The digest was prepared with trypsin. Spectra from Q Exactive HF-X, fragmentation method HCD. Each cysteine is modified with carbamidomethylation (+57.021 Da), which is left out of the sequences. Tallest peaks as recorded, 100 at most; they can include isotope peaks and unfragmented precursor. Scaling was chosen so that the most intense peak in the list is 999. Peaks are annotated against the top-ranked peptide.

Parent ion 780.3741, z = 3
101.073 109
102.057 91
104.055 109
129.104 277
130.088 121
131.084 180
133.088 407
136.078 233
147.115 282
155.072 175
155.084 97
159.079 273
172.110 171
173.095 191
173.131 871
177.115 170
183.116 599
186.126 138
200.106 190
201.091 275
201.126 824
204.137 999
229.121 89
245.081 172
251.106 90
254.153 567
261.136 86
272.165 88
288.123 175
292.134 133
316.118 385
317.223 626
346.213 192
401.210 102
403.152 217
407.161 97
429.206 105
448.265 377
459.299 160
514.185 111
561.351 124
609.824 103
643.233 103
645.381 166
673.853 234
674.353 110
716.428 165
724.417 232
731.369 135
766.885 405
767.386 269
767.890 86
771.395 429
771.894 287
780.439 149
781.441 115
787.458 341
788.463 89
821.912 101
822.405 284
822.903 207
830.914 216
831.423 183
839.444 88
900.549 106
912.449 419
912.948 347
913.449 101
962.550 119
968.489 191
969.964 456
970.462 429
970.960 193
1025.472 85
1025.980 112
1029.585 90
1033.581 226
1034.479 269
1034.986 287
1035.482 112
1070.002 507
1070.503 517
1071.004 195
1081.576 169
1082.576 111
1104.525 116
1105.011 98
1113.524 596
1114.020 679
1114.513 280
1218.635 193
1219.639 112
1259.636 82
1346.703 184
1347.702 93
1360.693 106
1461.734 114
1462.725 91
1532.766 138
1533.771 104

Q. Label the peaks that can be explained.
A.
* 147.115 = y1 +K
* 204.137 = y2 +G
* 317.223 = y3 +I
* 448.265 = y4 +M
* 561.351 = y5 +L
* 724.417 = y6 +Y
* 839.444 = y7 +D
* 968.489 = y8 +E
* 1081.576 = y9 +L
* 1218.635 = y10 +H
* 609.824 = y10^2
* 1346.703 = y12 +GA
* 673.853 = y12^2
* 1461.734 = y13 +D
* 731.369 = y13^2
* 1532.766 = y14 +A
* 766.885 = y14^2
* 830.914 = y15^2 +Q
* 912.449 = y16^2 +Y
* 969.964 = y17^2 +D
* 1034.479 = y18^2 +E
* 1070.002 = y19^2 +A
* 1113.524 = y20^2 +S
* 201.126 = b2 +IS
* 272.165 = b3 +A
* 401.210 = b4 +E
* 129.104 = y1-H2O
* 130.088 = y1-NH3
* 186.126 = y2-H2O
* 821.912 = y15-H2O^2
* 1025.472 = y18-H2O^2
* 1104.525 = y20-H2O^2
* 1105.011 = y20-NH3^2
* 183.116 = b2-H2O
* 254.153 = b3-H2O
* 173.131 = a2
* 131.084 = int. SA-CO
* 159.079 = int. SA
* 173.095 = int. AE-CO
* 201.091 = int. AE
* 245.081 = int. ED
* 288.123 = int. SAE
* 292.134 = int. YQ
* 316.118 = int. AED
* 403.152 = int. SAED
* 407.161 = int. DYQ
* 101.073 = immonium Q
* 102.057 = immonium E
* 104.055 = immonium M
* 136.078 = immonium Y
* 674.353 = y12^2+i
* 767.386 = y14^2+i
* 767.890 = y14^2+2i
* 831.423 = y15^2+i
* 912.948 = y16^2+i
* 913.449 = y16^2+2i
* 970.462 = y17^2+i
* 970.960 = y17^2+2i
* 1025.980 = y18-H2O^2+i
* 1034.986 = y18^2+i
* 1035.482 = y18^2+2i
* 1070.503 = y19^2+i
* 1071.004 = y19^2+2i
* 1082.576 = y9+i
* 1114.020 = y20^2+i
* 1114.513 = y20^2+2i
* 1219.639 = y10+i
* 1347.702 = y12+i
* 1462.725 = y13+i
* 1533.771 = y14+i

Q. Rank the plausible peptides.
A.
  ISAEDYQADGAHLEDYLMIGK (confidence 90%)
Probably mixed in: QATDDEIAAWLAQK, 2+, precursor 780.40. Ions: b2 200.106, y3 346.213, y4 459.299, y5 645.381, y7 787.458, y8 900.549, y9 1029.585, y12 1360.693